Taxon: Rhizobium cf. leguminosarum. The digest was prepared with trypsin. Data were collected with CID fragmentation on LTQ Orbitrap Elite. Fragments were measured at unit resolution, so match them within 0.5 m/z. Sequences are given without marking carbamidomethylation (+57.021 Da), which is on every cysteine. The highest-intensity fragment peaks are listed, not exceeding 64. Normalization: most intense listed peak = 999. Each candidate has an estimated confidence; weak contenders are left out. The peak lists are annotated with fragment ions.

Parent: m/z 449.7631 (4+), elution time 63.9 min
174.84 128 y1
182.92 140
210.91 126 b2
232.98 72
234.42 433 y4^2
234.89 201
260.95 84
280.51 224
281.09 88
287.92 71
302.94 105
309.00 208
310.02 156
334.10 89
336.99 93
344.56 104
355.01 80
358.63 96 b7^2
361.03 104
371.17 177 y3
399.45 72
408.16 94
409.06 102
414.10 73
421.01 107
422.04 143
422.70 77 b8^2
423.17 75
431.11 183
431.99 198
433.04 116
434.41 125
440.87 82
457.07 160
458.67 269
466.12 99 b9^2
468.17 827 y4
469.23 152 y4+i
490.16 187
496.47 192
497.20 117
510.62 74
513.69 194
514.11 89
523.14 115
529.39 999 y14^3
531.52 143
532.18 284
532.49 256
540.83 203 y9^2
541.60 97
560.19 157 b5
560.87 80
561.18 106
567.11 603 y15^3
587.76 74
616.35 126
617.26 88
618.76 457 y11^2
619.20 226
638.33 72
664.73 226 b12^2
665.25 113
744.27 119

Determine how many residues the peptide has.
16 residues in total.

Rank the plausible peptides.
PLVLHGVQSIFHPPVR (firm, 99%)

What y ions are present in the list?
y1, y3, y4, y9, y11, y14 and y15.

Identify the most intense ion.
m/z 529.39 corresponds to y14^3, i.e. the last 14 residues (VLHGVQSIFHPPVR), charge 3+.

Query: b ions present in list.
b2, b5, b7, b8, b9 and b12.

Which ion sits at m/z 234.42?
The peak at m/z 234.42 is the ion y4^2, which here means the last 4 residues (PPVR), charge 2+.